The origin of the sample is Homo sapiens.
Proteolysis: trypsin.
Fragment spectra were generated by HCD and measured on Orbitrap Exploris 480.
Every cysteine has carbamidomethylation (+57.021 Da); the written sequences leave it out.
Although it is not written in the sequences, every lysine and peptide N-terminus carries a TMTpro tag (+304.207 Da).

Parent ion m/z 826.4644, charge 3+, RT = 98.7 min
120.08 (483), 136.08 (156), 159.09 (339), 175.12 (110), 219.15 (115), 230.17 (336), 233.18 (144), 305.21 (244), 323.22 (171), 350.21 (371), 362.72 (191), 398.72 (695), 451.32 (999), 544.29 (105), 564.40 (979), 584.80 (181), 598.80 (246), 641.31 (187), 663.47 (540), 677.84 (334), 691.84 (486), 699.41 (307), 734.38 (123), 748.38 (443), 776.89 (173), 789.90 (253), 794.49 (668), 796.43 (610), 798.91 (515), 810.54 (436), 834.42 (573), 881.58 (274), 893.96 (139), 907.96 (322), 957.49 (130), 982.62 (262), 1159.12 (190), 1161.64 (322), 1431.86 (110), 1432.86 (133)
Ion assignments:
451.32	y1 +K
564.40	y2 +L
663.47	y3 +V
810.54	y4 +F
881.58	y5 +A
982.62	y6 +T
796.43	b4
398.72	b4^2
598.80	b8^2
691.84	b9^2 +W
748.38	b10^2 +L
798.91	b11^2 +T
834.42	b12^2 +A
907.96	b13^2 +F
957.49	b14^2 +V
789.90	b11-H2O^2
120.08	imm(F)
136.08	imm(Y)
159.09	imm(W)
305.21	cleaved tag
Putative peptide: YGRN(deam)QGNTWLTAFVLK (0.98)
Modified residues: deamidation on N4
Calculated mass: 2476.3724 Da
Error: -0.4 ppm
Cleavages seen: 9 of 15
Stretches of unproven order: Y1-N4, Q5-T8